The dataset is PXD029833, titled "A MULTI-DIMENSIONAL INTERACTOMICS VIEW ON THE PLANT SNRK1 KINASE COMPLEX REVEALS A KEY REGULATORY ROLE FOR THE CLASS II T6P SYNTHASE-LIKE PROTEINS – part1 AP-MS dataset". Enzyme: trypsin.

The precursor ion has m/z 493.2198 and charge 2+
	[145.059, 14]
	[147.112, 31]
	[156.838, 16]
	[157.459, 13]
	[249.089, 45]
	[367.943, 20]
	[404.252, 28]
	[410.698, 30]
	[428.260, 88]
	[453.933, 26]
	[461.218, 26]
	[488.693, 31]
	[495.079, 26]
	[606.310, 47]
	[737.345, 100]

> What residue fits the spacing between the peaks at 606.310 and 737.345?
gap=131.035; residue=methionine (M); residue mass=131.040

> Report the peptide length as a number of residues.
The peptide is 8 residues long.

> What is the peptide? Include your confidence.
#1 M[+15.9949]TMSDKEK (secure, 98%)

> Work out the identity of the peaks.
{"y1": 147.112, "y3": 404.252, "y5": 606.310, "y6": 737.345, "b2": 249.089, "y7-H2O 2+": 410.698, "parent-CH4SO 2+": 461.218}

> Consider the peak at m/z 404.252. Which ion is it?
That's y3 at m/z 404.252, in other words the last 3 residues (KEK), charge 1+.

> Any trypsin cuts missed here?
1 missed: after K6.

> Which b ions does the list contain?
b2.

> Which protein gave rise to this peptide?
Probable alpha,alpha-trehalose-phosphate synthase [UDP-forming] 11 (TPS11, Q9ZV48), residues 502 to 509; it is shared, with other genes numbering 3.